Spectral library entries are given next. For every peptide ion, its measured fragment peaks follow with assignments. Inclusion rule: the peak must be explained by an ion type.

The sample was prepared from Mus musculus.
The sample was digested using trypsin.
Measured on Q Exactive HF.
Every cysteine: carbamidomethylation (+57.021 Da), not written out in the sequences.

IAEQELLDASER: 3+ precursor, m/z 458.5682
m/z 101.07 intensidad 1010 (imm Q)
m/z 102.06 intensidad 1001 (imm E)
m/z 157.13 intensidad 762 (a_2)
m/z 158.09 intensidad 2466 (y_1-NH3)
m/z 175.12 intensidad 5244 (y_1)
m/z 185.13 intensidad 1096 (b_2)
m/z 304.16 intensidad 633 (y_2)
m/z 314.17 intensidad 848 (b_3)
m/z 329.15 intensidad 1162 (int. AEQ)
m/z 374.17 intensidad 821 (y_3-NH3)
m/z 391.19 intensidad 2671 (y_3)
m/z 442.23 intensidad 1310 (b_4)
m/z 462.23 intensidad 7865 (y_4)
m/z 553.26 intensidad 688 (b_5-H2O)
m/z 571.27 intensidad 2602 (b_5)
m/z 577.26 intensidad 9999 (y_5)
m/z 690.34 intensidad 3659 (y_6)
ID confidence: 0.99

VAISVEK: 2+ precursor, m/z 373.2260
m/z 72.08 intensidad 9999 (imm V)
m/z 84.04 intensidad 254 (imm E-H2O)
m/z 84.08 intensidad 558 (imm K-NH3)
m/z 86.10 intensidad 3650 (imm L/I)
m/z 129.10 intensidad 1009 (y_1-H2O)
m/z 130.09 intensidad 540 (y_1-NH3)
m/z 143.12 intensidad 3391 (a_2)
m/z 147.11 intensidad 1174 (y_1)
m/z 157.13 intensidad 540 (int. AI-CO)
m/z 159.11 intensidad 504 (int. SV-CO)
m/z 171.11 intensidad 1578 (b_2)
m/z 185.13 intensidad 556 (int. AI)
m/z 187.11 intensidad 622 (int. SV)
m/z 201.12 intensidad 1013 (int. IS)
m/z 229.12 intensidad 303 (int. VE)
m/z 254.15 intensidad 453 (int. AIS-H2O)
m/z 258.14 intensidad 1622 (y_2-H2O)
m/z 272.16 intensidad 306 (int. AIS)
m/z 276.16 intensidad 1369 (y_2)
m/z 282.18 intensidad 421 (int. ISV-H2O)
m/z 300.19 intensidad 106 (int. ISV)
m/z 316.15 intensidad 272 (int. SVE)
m/z 353.22 intensidad 252 (b_4-H2O)
m/z 375.22 intensidad 662 (y_3)
m/z 462.26 intensidad 2096 (y_4)
m/z 575.34 intensidad 817 (y_5)
m/z 646.38 intensidad 539 (y_6)
ID confidence: 0.99